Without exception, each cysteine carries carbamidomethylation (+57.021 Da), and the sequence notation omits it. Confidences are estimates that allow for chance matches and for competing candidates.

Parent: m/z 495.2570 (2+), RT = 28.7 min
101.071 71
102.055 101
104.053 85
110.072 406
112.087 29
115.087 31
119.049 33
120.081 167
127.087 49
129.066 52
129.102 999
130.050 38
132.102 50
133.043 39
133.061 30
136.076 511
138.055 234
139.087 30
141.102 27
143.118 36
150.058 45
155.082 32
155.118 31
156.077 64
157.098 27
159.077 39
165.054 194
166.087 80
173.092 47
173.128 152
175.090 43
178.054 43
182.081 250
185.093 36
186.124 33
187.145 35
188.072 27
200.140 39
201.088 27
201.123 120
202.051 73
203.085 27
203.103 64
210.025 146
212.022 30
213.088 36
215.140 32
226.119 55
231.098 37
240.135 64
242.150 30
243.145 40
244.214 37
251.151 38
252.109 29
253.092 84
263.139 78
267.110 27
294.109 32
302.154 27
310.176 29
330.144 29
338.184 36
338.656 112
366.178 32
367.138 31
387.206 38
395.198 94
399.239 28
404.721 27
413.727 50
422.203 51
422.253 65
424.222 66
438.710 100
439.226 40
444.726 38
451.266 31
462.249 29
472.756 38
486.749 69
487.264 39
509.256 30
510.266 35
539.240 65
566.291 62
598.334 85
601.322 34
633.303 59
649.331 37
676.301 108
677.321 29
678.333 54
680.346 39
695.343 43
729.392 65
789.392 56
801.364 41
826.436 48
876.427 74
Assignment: LSLHDNKY
Probability correct: 99%
PTMs: none; Formula: C44H68N12O14; Explained intensity: 34%; Cleavages seen: 7 of 7; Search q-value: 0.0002; Protein match: WD repeat-containing protein 82 (WDR82, Q6UXN9); Position in protein: 92-99; Species: Homo sapiens; Measured neutral mass: 988.499 Da; Residues the ladder does not order: none
Fragment ions:
  182.08 y1+
  310.18 y2+
  424.22 y3+
  539.24 y4+
  676.30 y5+
  338.66 y5++
  789.39 y6+
  395.20 y6++
  876.43 y7+
  438.71 y7++
  201.12 b2+
  451.27 b4+
  566.29 b5+
  680.35 b6+
  404.72 b7++
  330.14 y5-NH3++
  173.13 a2+
  486.75 prec-NH3++
  338.18 SLH internal
  366.18 LHD internal
  367.14 HDN internal
  110.07 Imm-H
  136.08 Imm-Y

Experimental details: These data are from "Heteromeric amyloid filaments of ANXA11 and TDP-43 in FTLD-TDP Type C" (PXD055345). The sample analysed here came from Homo sapiens. Recorded for this sample: material: prefrontal cortex, sarkosyl-insoluble filament extract; clinical group: FTLD-TDP type C; extract: sarkosyl-insoluble, chymotrypsin digest; fraction: 2. Proteins were proteolysed with chymotrypsin. Mass spectrometer Q Exactive Plus, fragmentation HCD.